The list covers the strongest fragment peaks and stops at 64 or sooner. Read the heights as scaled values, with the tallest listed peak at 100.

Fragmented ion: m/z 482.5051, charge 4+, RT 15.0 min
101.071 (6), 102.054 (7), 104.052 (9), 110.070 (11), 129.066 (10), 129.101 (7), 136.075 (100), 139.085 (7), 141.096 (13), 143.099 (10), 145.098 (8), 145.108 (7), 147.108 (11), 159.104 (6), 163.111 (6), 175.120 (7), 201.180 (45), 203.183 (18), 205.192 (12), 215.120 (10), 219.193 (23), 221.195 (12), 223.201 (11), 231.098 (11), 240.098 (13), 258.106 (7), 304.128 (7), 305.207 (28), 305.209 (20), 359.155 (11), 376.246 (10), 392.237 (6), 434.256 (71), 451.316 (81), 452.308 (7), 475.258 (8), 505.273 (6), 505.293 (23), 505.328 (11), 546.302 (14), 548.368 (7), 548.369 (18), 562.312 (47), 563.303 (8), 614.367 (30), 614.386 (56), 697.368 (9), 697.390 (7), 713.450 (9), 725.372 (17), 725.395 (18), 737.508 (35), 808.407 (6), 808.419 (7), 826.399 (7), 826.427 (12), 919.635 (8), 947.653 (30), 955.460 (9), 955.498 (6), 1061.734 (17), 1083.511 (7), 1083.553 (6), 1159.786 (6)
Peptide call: [+304.2054]-EAGYTEQMVYK[+304.2054] (high)
Modified residues: an iTRAQ 8-plex tag on the N-terminus and an iTRAQ 8-plex tag on K11
Formula: C72[13C]14H135N19[15N]2O26S
Mass error: -5.5 ppm
Intensity explained: 48%
Bond coverage: 10 of 10
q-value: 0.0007
Protein match: NADH-cytochrome b5 reductase (Ahy_B10g100658, A0A444WXE2)
Protein positions: 324-334
Order not shown by the fragments: none
Assignments: Imm-Q at 101.071, Imm-E at 102.054, Imm-M at 104.052, int. AG at 129.066, Imm-Y at 136.075, int. TE at 231.098, int. EQ-H2O at 240.098, int. EQ at 258.106, int. TEQ at 359.155, b1 at 434.256, y1 at 451.316, b2 at 505.293, b3 at 562.312, y2 at 614.386, y3 at 713.450, b4 at 725.372, b5-H2O at 808.419, b5 at 826.427, b6 at 955.460, b7 at 1083.511

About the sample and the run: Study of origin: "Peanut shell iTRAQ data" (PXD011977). The sample was sourced from Arachis hypogaea. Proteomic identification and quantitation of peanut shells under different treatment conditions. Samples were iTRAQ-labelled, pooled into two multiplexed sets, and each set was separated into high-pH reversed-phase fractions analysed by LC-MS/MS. Sample conditions: run type: fraction series; material: shell; extract: high-pH reversed-phase peptide fraction; itraq channels: mixed treatment conditions. The proteins were cleaved with trypsin. Note that the instrument was TripleTOF 5600.